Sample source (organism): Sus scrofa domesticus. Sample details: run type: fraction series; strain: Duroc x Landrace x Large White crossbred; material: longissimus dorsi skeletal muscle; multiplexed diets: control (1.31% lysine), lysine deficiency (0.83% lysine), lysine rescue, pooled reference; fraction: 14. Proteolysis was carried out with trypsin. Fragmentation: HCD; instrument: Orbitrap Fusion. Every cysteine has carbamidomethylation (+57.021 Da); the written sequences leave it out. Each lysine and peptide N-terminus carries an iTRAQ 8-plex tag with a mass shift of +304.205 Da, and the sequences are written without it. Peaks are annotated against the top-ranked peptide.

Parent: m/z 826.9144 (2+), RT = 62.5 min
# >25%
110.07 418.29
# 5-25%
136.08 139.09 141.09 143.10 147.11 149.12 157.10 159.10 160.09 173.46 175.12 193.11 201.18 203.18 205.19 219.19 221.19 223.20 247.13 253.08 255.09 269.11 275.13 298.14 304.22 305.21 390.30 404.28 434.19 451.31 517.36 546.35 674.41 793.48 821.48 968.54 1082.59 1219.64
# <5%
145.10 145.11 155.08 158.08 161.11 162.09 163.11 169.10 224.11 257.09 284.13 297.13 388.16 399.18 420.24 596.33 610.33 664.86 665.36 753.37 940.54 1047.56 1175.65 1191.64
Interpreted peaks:
immonium H 110.07
b1 418.29
b6 1082.59
b3 674.41
b2 546.35
y3 434.19
b4 821.48
b5 968.54
b7 1219.64
a4 793.48
a1 390.30
a7 1191.64
b7 2+ 610.33
y2 297.13
Best candidate: LQQFFNHHMF
Match probability: 99%
Modifications: only the fixed ones; Monoisotopic mass: 1651.8236 Da; Matched intensity: 41%; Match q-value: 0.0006; Neutral mass: 1651.814 Da